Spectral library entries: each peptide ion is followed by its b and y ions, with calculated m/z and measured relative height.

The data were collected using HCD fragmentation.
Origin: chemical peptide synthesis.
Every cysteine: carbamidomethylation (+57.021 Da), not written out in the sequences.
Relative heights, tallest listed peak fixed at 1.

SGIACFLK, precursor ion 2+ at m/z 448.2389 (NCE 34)
```text
145.061	0.177 b2
147.113	1.000 y1
260.197	0.346 y2
407.265	0.136 y3
567.296	0.187 y4
638.333	0.591 y5
751.417	0.091 y6
808.439	0.097 y7
```

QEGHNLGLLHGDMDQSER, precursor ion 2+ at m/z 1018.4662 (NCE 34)
```text
175.119	0.441 y1
519.252	0.952 y4
765.320	0.785 y6
937.368	0.804 y8
1074.427	1.000 y9
1187.511	0.613 y10
1357.616	0.839 y12
1470.701	0.518 y13
```

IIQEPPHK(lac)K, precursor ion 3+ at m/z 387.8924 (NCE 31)
```text
147.113	0.144 y1
227.175	0.204 b2
242.648	0.015 y3 2+
291.174	0.073 y4 2+
339.700	0.620 y5 2+
347.229	0.152 y2
355.234	0.011 b3
404.222	0.027 y6 2+
468.251	0.058 y7 2+
484.288	0.221 y3
508.282	0.009 b8 2+
524.793	0.103 y8 2+
581.329	0.251 b5
581.341	0.251 y4
678.382	1.000 b6
678.393	1.000 y5
807.436	0.113 y6
935.495	0.003 y7
```

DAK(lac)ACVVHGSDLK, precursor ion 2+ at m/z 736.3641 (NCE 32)
```text
147.113	0.465 y1
187.071	0.177 b2
260.197	0.627 y2
375.224	0.053 y3
387.187	1.000 b3
458.225	0.269 b4
462.256	0.081 y4
505.740	0.004 b9 2+
519.277	0.362 y5
606.769	0.007 b11 2+
618.255	0.028 b5
656.336	0.460 y6
717.324	0.013 b6
755.405	0.438 y7
854.473	0.186 y8
1010.472	0.084 b9
1085.541	0.052 y10
1097.504	0.007 b10
```

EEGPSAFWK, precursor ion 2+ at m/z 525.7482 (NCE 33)
```text
147.113	0.458 y1
259.092	0.154 b2
316.114	0.009 b3
333.192	0.790 y2
368.195	0.639 y6 2+
396.706	0.098 y7 2+
461.227	0.016 y8 2+
480.261	0.627 y3
551.298	0.481 y4
638.330	0.896 y5
735.382	0.365 y6
792.404	1.000 y7
921.446	0.072 y8
```

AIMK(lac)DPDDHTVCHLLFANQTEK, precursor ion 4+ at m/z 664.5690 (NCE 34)
```text
147.113	0.502 y1
185.128	0.665 b2
276.155	0.134 y2
377.203	0.199 y3
619.305	0.234 y5
631.312	0.078 b5
690.342	0.392 y6
837.410	1.000 y7
950.494	0.873 y8
1063.578	0.358 y9
1200.637	0.088 y10
```

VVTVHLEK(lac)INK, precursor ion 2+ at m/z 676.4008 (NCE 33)
```text
147.113	0.395 y1
199.144	0.505 b2
261.156	0.485 y2
300.192	0.408 b3
374.240	0.145 y3
477.274	1.000 y7 2+
526.809	0.115 y8 2+
536.319	0.170 b5
574.356	0.169 y4
577.332	0.481 y9 2+
626.867	0.220 y10 2+
649.403	0.149 b6
703.398	0.294 y5
778.446	0.173 b7
816.483	0.548 y6
953.541	0.859 y7
978.562	0.354 b8
1052.610	0.233 y8
1091.646	0.137 b9
1153.658	0.474 y9
1205.689	0.048 b10
```

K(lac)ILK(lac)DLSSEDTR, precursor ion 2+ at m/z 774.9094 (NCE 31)
```text
175.119	0.396 y1
276.167	0.635 y2
314.207	1.000 b2
391.194	0.081 y3
404.196	0.015 y7 2+
427.292	0.322 b3
520.236	0.046 y4
561.767	0.016 y9 2+
607.268	0.073 y5
618.309	0.068 y10 2+
627.408	0.080 b4
687.854	0.024 b11 2+
694.300	0.371 y6
742.435	0.059 b5
807.384	0.469 y7
855.519	0.004 b6
922.411	0.908 y8
942.551	0.005 b7
1122.527	0.538 y9
1235.611	0.967 y10
1273.652	0.005 b10
1348.695	0.070 y11
1374.700	0.012 b11
```

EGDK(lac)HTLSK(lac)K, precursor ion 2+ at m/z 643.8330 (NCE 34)
```text
147.113	0.609 y1
187.071	0.030 b2
302.098	0.031 b3
347.229	0.630 y2
370.664	0.003 b6 2+
393.229	0.189 y6 2+
427.206	0.002 b7 2+
434.261	0.878 y3
493.287	0.526 y7 2+
502.214	0.073 b4
547.345	0.459 y4
550.801	0.149 y8 2+
579.312	0.334 y9 2+
639.273	0.287 b5
648.393	1.000 y5
740.321	0.233 b6
785.452	0.809 y6
853.405	0.188 b7
940.437	0.192 b8
985.568	0.088 y7
1100.595	0.049 y8
1140.553	0.108 b9
1157.616	0.034 y9
```

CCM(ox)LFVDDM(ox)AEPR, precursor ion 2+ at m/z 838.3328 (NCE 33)
```text
175.119	0.216 y1
272.172	1.000 y2
401.214	0.094 y3
472.251	0.103 y4
619.287	0.208 y5
734.314	0.280 y6
849.341	0.573 y7
948.409	0.616 y8
1095.478	0.781 y9
1208.562	0.338 y10
1355.597	0.103 y11
```

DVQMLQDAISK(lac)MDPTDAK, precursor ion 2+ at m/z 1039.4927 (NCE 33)
```text
147.113	0.134 y1
215.103	0.340 b2
218.150	0.192 y2
333.177	0.144 y3
343.161	0.888 b3
434.225	0.031 y4
474.202	0.161 b4
531.277	1.000 y5
587.286	0.057 b5
646.304	0.157 y6
777.345	0.101 y7
830.371	0.113 b7
1064.493	0.105 y9
1248.614	0.046 y11
1363.641	0.033 y12
```